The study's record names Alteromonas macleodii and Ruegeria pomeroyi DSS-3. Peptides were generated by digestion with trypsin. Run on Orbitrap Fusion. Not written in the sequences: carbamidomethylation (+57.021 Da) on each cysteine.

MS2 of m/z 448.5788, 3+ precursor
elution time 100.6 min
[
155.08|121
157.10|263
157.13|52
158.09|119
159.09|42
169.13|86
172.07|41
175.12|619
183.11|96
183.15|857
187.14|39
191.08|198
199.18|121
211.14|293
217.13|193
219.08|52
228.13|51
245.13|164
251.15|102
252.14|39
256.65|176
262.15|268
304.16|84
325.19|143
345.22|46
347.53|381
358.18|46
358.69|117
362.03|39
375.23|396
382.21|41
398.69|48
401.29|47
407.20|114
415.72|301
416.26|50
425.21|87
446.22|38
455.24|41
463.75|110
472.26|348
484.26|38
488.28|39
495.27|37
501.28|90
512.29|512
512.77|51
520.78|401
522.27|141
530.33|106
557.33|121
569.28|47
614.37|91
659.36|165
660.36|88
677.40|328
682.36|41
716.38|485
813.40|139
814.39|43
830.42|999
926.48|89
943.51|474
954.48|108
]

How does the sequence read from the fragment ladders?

With m/z 448.5788 and charge 3+, the precursor has a neutral mass of 1342.715 Da.

Series: y; read from: C-terminus; start: water plus a proton (19.018):
y1 175.12: +156.10 = R
y2 262.15: +87.03 = S
y3 375.23: +113.08 = L/I
y4 512.29: +137.06 = H
y5 659.36: +147.07 = F
y6 716.38: +57.02 = G
y7 830.42: +114.04 = N
y8 943.51: +113.09 = L/I
Delta (MH+ - last y): 400.21 = a gap of unknown composition

The b series is read from the N-terminus and starts from a proton (1.007):
b? 157.10: +156.09 = a mass that would fit R, or G + V
b? 304.16: +147.06 = F

Joining the ladders at b 304.16 and y 943.51: 97.06 = P

What the steps support is [156.09 Da]FPLNGFHLSR; they leave the rest open. L = Leu or Ile.

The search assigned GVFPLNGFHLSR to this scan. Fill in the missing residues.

- GV: calculated 156.090, observed 156.09
The peptide's calculated mass is 1342.715 Da.

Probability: 99%
Labelled peaks: 157.10 (b2), 158.09 (y1-NH3), 172.07 (int NG), 175.12 (y1), 183.15 (int PL-CO), 211.14 (int PL), 217.13 (int FP-CO), 228.13 (int LN), 245.13 (int FP), 251.15 (int HL), 256.65 (y4 2+), 262.15 (y2), 304.16 (b3), 325.19 (int PLN), 347.53 (y9 3+), 358.69 (y6 2+), 375.23 (y3), 382.21 (int PLNG), 407.20 (y7-NH3 2+), 415.72 (y7 2+), 455.24 (int GFHL), 463.75 (y8-NH3 2+), 472.26 (y8 2+), 512.29 (y4), 520.78 (y9 2+), 659.36 (y5), 716.38 (y6), 813.40 (y7-NH3), 830.42 (y7), 926.48 (y8-NH3), 943.51 (y8)